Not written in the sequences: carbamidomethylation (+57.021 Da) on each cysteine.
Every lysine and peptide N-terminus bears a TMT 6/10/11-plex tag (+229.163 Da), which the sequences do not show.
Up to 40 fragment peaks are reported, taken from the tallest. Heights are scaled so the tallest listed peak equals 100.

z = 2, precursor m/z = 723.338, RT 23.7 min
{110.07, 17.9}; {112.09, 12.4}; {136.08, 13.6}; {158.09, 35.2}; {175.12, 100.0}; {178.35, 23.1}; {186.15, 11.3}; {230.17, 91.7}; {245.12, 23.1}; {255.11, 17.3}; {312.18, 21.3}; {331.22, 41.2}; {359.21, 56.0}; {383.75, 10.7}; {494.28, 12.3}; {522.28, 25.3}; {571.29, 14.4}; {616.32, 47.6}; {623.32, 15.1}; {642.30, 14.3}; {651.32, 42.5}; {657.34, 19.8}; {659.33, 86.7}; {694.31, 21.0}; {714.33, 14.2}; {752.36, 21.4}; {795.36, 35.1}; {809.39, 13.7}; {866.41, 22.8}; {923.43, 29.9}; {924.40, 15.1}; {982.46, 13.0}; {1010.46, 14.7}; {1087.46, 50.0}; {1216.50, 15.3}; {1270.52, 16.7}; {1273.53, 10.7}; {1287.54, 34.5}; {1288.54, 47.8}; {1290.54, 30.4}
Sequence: EYETGGGSSSSR
Confidence in the match: secure, 99%
Next best: nothing close
Chemical formula: C55[13C]4H93N16[15N]O25 | Calculated mass: 1444.6633 Da | Share of listed intensity explained: 62% | Bonds covered: 9 of 11 | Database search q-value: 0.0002 | From protein: RNA-binding protein 15 (Rbm15, Q0VBL3) | Taxon: Mus musculus | Observed mass: 1444.661 Da | Residues the ladder does not order: none
Ion assignments:
mz,ion
175.12,y1
230.17,intact tag
359.21,b1
1087.46,y11
651.32,b3
331.22,a1
158.09,y1-17
795.36,y9
923.43,b7
522.28,b2
245.12,y2-17
866.41,b6
752.36,b4
694.31,y8
623.32,a3
924.40,y10
1010.46,b8
714.33,precursor-18^2
809.39,b5
136.08,imm. Y
982.46,a8
112.09,imm. R-17
494.28,a2

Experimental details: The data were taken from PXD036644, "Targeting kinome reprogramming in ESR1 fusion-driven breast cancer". The study covers Homo sapiens and Mus musculus. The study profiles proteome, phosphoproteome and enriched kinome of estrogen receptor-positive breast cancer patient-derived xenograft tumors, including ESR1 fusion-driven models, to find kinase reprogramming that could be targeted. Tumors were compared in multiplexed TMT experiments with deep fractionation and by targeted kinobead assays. Recorded for this sample: material: patient-derived xenograft tumor; clinical group: ER-positive breast cancer; fraction: 04. Digestion was done with trypsin. Instrument and fragmentation method: LTQ Orbitrap, HCD.